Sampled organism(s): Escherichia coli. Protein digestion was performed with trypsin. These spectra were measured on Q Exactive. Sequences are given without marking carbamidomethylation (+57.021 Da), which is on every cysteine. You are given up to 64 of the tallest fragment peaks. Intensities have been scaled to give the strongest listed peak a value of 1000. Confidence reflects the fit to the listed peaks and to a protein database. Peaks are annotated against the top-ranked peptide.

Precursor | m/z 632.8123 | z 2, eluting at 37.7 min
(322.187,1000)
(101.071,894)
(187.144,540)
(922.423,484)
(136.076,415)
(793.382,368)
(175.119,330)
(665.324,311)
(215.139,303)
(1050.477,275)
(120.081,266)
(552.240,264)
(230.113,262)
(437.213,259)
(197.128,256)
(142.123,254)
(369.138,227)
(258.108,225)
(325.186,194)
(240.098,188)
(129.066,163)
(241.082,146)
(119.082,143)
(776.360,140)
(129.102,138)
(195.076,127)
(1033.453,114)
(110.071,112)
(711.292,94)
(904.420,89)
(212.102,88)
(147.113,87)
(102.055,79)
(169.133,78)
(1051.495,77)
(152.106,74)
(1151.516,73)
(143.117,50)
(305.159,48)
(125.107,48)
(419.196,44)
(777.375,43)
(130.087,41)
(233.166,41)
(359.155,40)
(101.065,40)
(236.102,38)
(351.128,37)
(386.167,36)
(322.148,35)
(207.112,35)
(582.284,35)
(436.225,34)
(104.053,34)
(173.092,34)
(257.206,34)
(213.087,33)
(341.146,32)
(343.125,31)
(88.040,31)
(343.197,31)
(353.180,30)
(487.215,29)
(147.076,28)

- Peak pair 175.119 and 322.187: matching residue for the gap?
  The two peaks differ by 147.068; this matches phenylalanine (F), residue mass 147.068.

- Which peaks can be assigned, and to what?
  {"y1 +R": 175.119, "y2 +F": 322.187, "y3 +N(deam)": 437.213, "y4 +D": 552.240, "y5 +L": 665.324, "y6 +Q": 793.382, "y7 +E": 922.423, "y8 +Q": 1050.477, "b2 +LT": 215.139, "b3 +Q": 343.197, "y2-NH3": 305.159, "y6-NH3": 776.360, "y7-H2O": 904.420, "y8-NH3": 1033.453, "b2-H2O": 197.128, "b3-H2O": 325.186, "b5-H2O": 582.284, "a2": 187.144, "TQ-H2O internal": 212.102, "TQ internal": 230.113, "QE-H2O internal": 240.098, "QE internal": 258.108, "TQE-H2O internal": 341.146, "TQE internal": 359.155, "QEQ internal": 386.167, "TQEQ internal": 487.215, "imm D": 88.040, "imm Q": 101.071, "imm E": 102.055, "imm F": 120.081}

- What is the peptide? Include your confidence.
  #1 LTQEQLDN(deam)FR: 99%

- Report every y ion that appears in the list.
  y1, y2, y3, y4, y5, y6, y7 and y8.

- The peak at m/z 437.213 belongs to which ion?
  The ion at m/z 437.213 is y3, corresponding to the last 3 residues (NFR), charge 1+.

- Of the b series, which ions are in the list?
  b2 and b3.

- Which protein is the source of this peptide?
  Pyruvate dehydrogenase E1 component (aceE, P0AFG9), residues 158 to 167.